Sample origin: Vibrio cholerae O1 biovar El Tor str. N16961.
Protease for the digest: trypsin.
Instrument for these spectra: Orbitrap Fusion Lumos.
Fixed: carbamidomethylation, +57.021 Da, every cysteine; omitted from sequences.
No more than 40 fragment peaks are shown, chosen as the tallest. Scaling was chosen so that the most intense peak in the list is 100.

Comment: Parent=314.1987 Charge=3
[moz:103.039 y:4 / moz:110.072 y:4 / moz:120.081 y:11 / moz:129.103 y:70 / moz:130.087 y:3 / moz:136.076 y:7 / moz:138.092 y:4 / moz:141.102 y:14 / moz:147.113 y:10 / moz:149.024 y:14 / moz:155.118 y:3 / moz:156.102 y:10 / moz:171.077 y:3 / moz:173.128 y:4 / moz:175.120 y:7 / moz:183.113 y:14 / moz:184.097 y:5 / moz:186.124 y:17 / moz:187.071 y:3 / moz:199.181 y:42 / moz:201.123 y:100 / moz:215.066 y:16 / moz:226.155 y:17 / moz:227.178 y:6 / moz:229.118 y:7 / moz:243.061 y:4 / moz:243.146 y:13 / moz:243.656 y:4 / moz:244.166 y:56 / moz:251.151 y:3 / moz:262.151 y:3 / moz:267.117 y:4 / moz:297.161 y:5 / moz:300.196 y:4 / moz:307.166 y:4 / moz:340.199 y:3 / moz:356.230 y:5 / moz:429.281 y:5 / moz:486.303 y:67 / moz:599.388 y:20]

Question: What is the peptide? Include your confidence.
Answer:
- DLLLGGKPK [secure]

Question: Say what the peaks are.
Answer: 129.103 [y(1)-H2O], 130.087 [y(1)-NH3], 147.113 [y(1)], 186.124 [int. GK], 199.181 [int. LL-CO], 201.123 [a(2)], 226.155 [y(2)-H2O], 227.178 [int. LL], 229.118 [b(2)], 243.146 [int. GGK], 243.656 [y(5)++], 244.166 [y(2)], 300.196 [y(6)++], 340.199 [int. GGKP], 356.230 [int. LGGK], 429.281 [y(4)], 486.303 [y(5)], 599.388 [y(6)]

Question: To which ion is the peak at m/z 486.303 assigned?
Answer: The ion at m/z 486.303 is y(5), corresponding to the last 5 residues (GGKPK), charge 1+.

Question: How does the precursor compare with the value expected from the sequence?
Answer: The calculated m/z comes out at 314.1990, for an error of -1.1 ppm.